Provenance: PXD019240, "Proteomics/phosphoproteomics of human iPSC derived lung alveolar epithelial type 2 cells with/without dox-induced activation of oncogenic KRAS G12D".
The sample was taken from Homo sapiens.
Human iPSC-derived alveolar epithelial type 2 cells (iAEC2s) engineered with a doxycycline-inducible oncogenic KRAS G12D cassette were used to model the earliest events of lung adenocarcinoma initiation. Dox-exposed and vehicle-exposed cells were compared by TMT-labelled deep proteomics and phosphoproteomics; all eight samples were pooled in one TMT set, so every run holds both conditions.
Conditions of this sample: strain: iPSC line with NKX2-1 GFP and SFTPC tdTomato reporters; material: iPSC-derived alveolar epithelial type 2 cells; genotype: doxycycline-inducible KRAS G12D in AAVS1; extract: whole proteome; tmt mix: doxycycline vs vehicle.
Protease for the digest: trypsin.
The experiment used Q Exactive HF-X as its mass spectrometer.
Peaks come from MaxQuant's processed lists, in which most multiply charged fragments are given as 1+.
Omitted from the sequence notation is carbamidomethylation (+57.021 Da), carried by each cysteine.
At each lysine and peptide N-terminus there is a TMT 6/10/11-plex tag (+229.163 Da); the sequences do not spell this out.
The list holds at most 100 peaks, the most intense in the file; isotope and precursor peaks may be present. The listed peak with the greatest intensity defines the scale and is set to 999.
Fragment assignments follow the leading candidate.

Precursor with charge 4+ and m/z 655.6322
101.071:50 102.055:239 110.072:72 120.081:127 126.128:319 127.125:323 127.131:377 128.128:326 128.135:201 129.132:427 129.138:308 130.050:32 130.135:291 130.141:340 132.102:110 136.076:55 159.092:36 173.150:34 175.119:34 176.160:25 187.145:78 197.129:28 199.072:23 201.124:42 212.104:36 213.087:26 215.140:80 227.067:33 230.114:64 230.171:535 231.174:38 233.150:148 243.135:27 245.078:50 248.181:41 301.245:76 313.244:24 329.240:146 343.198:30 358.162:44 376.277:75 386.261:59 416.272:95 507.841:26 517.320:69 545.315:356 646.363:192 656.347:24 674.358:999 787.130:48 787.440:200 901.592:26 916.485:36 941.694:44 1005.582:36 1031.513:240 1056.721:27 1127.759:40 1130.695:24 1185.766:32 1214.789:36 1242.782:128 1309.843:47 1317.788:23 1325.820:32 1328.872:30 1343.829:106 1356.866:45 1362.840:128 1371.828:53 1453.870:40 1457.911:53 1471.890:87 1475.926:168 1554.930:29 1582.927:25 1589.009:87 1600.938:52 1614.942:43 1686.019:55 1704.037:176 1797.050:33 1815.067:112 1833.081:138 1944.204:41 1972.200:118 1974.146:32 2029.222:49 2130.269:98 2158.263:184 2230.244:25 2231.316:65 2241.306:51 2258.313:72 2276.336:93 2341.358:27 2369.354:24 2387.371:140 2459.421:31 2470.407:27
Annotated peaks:
  101.07 imm(Q)
  102.06 imm(E)
  126.13 tag reporter
  127.13 tag reporter
  127.13 tag reporter
  128.13 tag reporter
  128.14 tag reporter
  129.13 tag reporter
  129.14 tag reporter
  130.14 tag reporter
  130.14 tag reporter
  132.10 y1
  212.10 int TQ-H2O
  215.14 y2-H2O
  227.07 int ED-H2O
  230.11 int TQ
  230.17 intact tag
  231.17 intact tag+i
  233.15 y2
  243.14 int EI
  245.08 int ED
  301.25 a1
  329.24 b1
  343.20 y3-H2O
  358.16 int IED
  416.27 b2
  517.32 a3
  545.32 b3
  646.36 a4
  674.36 b4
  787.44 b5
  901.59 int KKGE
  916.49 b6
  941.69 int IIKK
  1005.58 y7
  1031.51 b7
  1362.84 y8
  1457.91 y9-H2O
  1475.93 y9
  1589.01 y10
  1614.94 b10
  1686.02 y11-H2O
  1704.04 y11
  1815.07 y12-H2O
  1833.08 y12
  1944.20 a11
  1972.20 b11
  2029.22 b12
  2130.27 a13
  2158.26 b13
  2241.31 b14-H2O
  2369.35 b15-H2O
  2387.37 b15
  2470.41 b16-H2O
Call: VSEEIEDIIKKGETQTL (prob. 99%)
Molecular formula: C107[13C]12H202N23[15N]3O38
Calculated mass: 2618.4987 Da
Mass error: +0.4 ppm
Matched intensity: 80%
Cleavages seen: 15 of 16
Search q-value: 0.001
Taxon: Homo sapiens
Precursor neutral mass: 2618.500 Da